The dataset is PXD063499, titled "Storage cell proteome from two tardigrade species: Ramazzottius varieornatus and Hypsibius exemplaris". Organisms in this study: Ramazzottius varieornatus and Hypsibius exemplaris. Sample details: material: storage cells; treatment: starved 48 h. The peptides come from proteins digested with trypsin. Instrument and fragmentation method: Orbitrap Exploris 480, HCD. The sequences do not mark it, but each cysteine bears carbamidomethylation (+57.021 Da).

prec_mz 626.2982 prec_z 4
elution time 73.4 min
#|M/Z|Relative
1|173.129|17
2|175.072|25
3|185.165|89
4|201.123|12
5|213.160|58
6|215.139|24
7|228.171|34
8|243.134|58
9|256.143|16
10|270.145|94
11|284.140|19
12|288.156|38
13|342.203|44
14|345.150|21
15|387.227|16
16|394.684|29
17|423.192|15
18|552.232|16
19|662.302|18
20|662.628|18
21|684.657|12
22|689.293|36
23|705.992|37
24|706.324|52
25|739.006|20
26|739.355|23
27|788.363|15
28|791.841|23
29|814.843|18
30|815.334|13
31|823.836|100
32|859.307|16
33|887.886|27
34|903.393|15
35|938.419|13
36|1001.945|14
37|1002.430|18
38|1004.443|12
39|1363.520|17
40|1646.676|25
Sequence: SSIVLEVKPWDDETDVHEM(ox)EK (confidence 99%)
Elemental formula: C108H168N26O40S | Calculated monoisotopic mass: 2501.1632 Da | Mass error: +0.2 ppm | Share of listed intensity explained: 90% | Bond coverage: 13 of 20 | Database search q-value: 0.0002 | Protein: Translation elongation factor EF1B beta/delta subunit guanine nucleotide exchange domain-containing protein (RvY_12384-1, A0A1D1VNJ5) | Protein positions: 151-171
Ions assigned: 173.129 SI-28 internal, 175.072 b2, 185.165 IV-28 internal, 201.123 SI internal, 213.160 IV internal, 215.139 LE-28 internal, 228.171 VK internal, 243.134 LE internal, 256.143 PW-28 internal, 270.145 b3-18, 284.140 PW internal, 288.156 b3, 342.203 VLE internal, 345.150 y5^2, 387.227 b4, 394.684 y6^2, 423.192 y3, 552.232 y4, 689.293 y5, 705.992 y17^3, 706.324 y17^3 isotope, 739.006 y18^3, 788.363 y6, 791.841 y13-64^2, 814.843 y13-18^2, 815.334 y13-17^2, 823.836 y13^2, 887.886 y14^2, 903.393 y7, 1001.945 y16^2, 1004.443 y8, 1363.520 y11, 1646.676 y13